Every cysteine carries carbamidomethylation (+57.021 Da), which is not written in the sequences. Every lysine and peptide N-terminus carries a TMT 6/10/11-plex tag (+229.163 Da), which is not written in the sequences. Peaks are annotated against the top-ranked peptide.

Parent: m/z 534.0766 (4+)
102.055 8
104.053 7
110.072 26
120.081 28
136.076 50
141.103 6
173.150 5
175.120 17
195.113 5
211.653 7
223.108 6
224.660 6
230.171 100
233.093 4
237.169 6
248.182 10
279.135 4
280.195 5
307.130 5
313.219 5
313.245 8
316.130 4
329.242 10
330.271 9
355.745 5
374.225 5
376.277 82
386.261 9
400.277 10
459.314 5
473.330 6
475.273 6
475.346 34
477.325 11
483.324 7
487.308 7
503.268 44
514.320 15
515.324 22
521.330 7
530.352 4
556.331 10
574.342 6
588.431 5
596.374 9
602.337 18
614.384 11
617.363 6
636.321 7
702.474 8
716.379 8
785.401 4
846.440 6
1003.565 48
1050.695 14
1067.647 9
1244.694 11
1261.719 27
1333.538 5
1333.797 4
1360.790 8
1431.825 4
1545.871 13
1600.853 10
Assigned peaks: 230.171 -> intact tag; 376.277 -> y1; 503.268 -> b3; 475.346 -> y2; 1261.719 -> b8; 602.337 -> b4; 1545.871 -> b11; 1244.694 -> b8-NH3; 702.474 -> y4; 102.055 -> imm E; 1360.790 -> b9; 716.379 -> b5; 475.273 -> a3; 574.342 -> a4; 588.431 -> y3; 374.225 -> b2; 1431.825 -> b10; 785.401 -> b6-H2O
Call: SGEVNSTKVANLVK
Match probability: 99%
Modified residues: only the fixed ones
Chemical formula: C85[13C]12H168N21[15N]3O28
Monoisotopic mass: 2132.2774 Da
Intensity explained: 45%
Bond coverage: 10 of 13
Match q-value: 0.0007
Protein: Protein SCAF11 (SCAF11, Q99590)
Position in protein: 1421-1434
Taxon: Homo sapiens
Measured neutral mass: 2132.277 Da
Stretches of unproven order: S1-G2, S6-K8

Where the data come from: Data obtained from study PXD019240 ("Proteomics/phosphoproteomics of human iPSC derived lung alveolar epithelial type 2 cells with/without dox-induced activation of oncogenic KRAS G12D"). This sample is of Homo sapiens origin. Conditions of this sample: strain: iPSC line with NKX2-1 GFP and SFTPC tdTomato reporters; material: iPSC-derived alveolar epithelial type 2 cells; genotype: doxycycline-inducible KRAS G12D in AAVS1; extract: whole proteome; tmt mix: doxycycline vs vehicle. Enzyme used for proteolysis: trypsin. Instrument: Q Exactive HF-X. Fragment peaks have been charge-reduced to 1+ wherever their charge could be determined.